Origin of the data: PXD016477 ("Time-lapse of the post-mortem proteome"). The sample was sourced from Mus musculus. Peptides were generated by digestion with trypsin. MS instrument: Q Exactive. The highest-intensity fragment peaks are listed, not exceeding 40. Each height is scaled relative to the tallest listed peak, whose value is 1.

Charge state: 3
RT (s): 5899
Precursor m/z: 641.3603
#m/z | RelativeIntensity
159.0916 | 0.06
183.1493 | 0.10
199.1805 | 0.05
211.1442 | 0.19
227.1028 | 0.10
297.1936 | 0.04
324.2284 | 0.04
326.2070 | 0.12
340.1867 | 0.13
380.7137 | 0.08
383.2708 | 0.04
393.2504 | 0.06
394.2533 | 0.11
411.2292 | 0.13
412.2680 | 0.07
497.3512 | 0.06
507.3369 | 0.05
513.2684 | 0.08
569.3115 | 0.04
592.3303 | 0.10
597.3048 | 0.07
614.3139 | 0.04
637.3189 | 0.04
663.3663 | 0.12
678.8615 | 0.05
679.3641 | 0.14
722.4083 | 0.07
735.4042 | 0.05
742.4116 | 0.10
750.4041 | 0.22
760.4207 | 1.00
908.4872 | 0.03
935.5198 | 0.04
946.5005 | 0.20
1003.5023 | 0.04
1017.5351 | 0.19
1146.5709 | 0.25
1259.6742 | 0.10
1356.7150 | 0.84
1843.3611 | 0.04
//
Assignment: ILPELPLEAWPATDKTK
Chance of being right: 0.95
Alternative assignments: none close
Mods: none; Molecular formula: C90H144N20O26; Error: +1.6 ppm; Share of listed intensity explained: 77%; Cleavages seen: 10 of 16; From protein: Amelogenin, X isoform (Amelx, P63277); Protein positions: 189-205; Measured neutral mass: 1921.059 Da; Cleavage: one end was not made by the enzyme; Stretches of unproven order: I1-P3, T13-K17
Annotated peaks: 159.09 imm W; 183.15 internal-LP-CO; 199.18 a2; 211.14 internal-LP; 227.10 internal-PE; 324.23 b3; 340.19 internal-LPE; 380.71 y7++; 513.27 internal-PATDK; 592.33 y5; 597.30 internal-PLEAW; 614.31 internal-PATDKT; 663.37 y6; 678.86 y12++; 679.36 internal-PELPLE; 735.40 y13++; 742.41 y7-H2O; 760.42 y7; 946.50 y8; 1017.54 y9; 1146.57 y10; 1259.67 y11; 1356.72 y12